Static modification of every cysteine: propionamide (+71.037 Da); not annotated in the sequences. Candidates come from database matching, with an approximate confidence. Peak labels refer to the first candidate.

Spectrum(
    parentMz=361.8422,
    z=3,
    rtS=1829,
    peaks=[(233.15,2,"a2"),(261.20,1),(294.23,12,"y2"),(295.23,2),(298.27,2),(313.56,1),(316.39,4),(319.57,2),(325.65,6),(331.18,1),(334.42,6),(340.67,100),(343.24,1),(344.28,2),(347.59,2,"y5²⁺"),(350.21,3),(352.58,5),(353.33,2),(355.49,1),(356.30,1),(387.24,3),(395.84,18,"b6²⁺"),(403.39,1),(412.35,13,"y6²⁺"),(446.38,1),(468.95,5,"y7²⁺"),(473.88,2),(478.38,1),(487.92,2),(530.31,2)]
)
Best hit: M(ox)LEREDFK
Reliability: 98%
Modifications: oxidation on M1
Mass error: -1.7 ppm
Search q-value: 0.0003
From protein: Tyrosine--tRNA ligase (tyrS, Q18C40)
Residues whose order the peaks leave open: R4-D6, F7-K8

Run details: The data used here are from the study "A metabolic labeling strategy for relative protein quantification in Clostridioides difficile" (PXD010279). Derived from Clostridioides difficile 630. The sample: strain: 630Δerm; material: cells; extract: cytosolic protein fraction; medium: brain heart infusion (BHI) complex medium; time: late exponential phase; internal standard: 15N-labelled cells grown on 15N-CDCM. Proteolysis: trypsin. Acquired on LTQ Orbitrap Velos with CID. The fragment scans are low resolution (about ±0.5 m/z).